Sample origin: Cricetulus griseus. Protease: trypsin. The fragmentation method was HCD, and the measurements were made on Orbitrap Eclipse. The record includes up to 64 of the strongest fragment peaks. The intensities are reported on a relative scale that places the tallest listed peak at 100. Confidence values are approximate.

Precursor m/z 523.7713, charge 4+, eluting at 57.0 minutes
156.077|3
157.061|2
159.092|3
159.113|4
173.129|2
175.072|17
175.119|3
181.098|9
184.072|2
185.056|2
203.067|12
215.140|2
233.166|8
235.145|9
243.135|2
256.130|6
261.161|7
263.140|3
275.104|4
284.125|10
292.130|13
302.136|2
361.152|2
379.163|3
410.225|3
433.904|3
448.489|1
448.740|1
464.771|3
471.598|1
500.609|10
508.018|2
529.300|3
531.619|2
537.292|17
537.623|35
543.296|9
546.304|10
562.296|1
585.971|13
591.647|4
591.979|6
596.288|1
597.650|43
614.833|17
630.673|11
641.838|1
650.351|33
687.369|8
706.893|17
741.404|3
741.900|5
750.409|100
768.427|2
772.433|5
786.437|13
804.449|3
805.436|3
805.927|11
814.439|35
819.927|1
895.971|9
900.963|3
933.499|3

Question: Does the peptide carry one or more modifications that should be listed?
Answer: Negative.

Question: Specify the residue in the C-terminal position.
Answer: R, arginine.

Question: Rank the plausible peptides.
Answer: {"DSVYQSIAHYRPISNVSR": "very high"}

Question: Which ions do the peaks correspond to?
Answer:
ion	m/z
a2	175.072
y1	175.119
b2-H2O	185.056
b2	203.067
int. VY-CO	235.145
int. VY	263.140
b3-H2O	284.125
int. YQ	292.130
b3	302.136
int. YQS-H2O	361.152
int. YQS	379.163
y10^3+	410.225
y11^3+	433.904
y15^4+	448.489
y15^4+ isotope	448.740
y8^2+	464.771
y12^3+	471.598
y13^3+	500.609
y9-H2O^2+	537.292
y14^3+	543.296
y9^2+	546.304
y5	562.296
y15^3+	597.650
y10^2+	614.833
y16^3+	630.673
y11-NH3^2+	641.838
y11^2+	650.351
y12^2+	706.893
y13-H2O^2+	741.404
y13-NH3^2+	741.900
y13^2+	750.409
y7	772.433
y14-H2O^2+	805.436
y14-NH3^2+	805.927
y14^2+	814.439
y15^2+	895.971